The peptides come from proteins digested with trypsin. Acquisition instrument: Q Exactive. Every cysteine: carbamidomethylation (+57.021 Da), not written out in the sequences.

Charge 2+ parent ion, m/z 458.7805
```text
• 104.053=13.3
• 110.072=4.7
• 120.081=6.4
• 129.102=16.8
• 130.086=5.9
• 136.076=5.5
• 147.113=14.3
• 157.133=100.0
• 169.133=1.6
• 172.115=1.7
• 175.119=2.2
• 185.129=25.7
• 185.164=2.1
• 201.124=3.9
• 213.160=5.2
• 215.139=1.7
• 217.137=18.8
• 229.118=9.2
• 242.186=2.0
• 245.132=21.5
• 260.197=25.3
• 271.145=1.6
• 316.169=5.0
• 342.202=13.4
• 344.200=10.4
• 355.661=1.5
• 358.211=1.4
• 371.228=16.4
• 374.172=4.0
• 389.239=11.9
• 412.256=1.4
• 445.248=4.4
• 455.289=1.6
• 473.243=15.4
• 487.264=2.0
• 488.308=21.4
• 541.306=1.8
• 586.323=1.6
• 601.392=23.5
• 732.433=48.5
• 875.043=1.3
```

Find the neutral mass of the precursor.
Subtract 1.00728 from the m/z and multiply the result by 2: 915.546 Da.

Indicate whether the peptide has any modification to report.
No modification to report.

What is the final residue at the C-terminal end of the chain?
It is lysine (K).

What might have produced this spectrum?
AIMLVELK
Estimated confidence: 99%

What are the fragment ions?
| m/z | ion |
|---|---|
| 104.053 | imm. M |
| 129.102 | y1-H2O |
| 130.086 | y1-NH3 |
| 147.113 | y1 |
| 157.133 | a2 |
| 185.129 | b2 |
| 185.164 | internal LV-CO |
| 201.124 | internal VE-CO |
| 213.160 | internal LV |
| 217.137 | internal IM-CO |
| 229.118 | internal VE |
| 242.186 | y2-H2O |
| 245.132 | internal IM |
| 260.197 | y2 |
| 316.169 | b3 |
| 342.202 | internal LVE |
| 344.200 | internal MLV |
| 358.211 | y6-NH3++ |
| 371.228 | y3-H2O |
| 389.239 | y3 |
| 455.289 | internal LVEL |
| 473.243 | internal MLVE |
| 488.308 | y4 |
| 601.392 | y5 |
| 732.433 | y6 |

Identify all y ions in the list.
y1, y2, y3, y4, y5 and y6.

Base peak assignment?
It is a2 at m/z 157.133: the first 2 residues (AI), charge 1+, minus CO.

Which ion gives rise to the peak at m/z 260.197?
Peak at m/z 260.197, assigned y2: the last 2 residues (LK), charge 1+.